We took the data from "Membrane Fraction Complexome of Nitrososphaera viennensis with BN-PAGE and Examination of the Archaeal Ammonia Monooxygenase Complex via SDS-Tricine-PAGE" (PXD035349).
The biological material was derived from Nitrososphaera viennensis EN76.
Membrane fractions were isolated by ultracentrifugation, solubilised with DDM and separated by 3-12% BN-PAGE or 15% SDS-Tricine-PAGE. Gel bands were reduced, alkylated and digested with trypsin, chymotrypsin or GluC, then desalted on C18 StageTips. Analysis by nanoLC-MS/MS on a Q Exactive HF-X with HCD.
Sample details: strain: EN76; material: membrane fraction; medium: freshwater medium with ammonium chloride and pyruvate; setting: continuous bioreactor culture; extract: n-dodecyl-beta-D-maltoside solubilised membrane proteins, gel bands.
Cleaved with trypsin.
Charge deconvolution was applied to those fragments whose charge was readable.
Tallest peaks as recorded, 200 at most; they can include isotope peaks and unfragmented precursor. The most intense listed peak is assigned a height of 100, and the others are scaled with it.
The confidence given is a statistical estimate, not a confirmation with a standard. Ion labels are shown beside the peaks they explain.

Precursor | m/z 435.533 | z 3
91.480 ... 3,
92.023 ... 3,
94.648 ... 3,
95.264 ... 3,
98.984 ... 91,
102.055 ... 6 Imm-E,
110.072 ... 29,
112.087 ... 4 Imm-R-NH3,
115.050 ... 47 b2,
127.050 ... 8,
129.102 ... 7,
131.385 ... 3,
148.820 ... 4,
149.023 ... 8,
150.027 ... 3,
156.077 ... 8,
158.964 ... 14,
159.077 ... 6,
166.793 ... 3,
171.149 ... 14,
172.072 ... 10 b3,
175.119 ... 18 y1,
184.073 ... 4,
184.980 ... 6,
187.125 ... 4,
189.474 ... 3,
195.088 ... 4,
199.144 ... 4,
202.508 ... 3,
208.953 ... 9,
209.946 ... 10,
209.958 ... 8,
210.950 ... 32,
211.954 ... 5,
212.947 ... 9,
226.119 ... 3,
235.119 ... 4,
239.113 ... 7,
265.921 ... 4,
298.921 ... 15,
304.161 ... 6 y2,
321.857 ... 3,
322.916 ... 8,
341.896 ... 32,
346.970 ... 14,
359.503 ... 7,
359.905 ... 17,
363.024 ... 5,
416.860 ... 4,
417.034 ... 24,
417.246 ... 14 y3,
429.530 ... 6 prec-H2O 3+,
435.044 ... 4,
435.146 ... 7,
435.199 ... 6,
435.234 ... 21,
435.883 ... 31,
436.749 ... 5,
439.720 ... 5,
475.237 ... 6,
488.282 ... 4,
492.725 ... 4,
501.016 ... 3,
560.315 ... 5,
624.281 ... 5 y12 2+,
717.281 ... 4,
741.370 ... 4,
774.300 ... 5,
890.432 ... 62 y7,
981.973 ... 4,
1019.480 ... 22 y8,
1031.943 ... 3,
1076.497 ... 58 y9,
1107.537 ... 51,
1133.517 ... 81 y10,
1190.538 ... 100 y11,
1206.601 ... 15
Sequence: GGGGGESRDDIER - very high, 99%
PTMs: none
Elemental formula: C49H81N19O23
Monoisotopic mass: 1303.5753 Da
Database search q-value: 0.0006
Taxon: Nitrososphaera viennensis
Specificity: one end was not made by the enzyme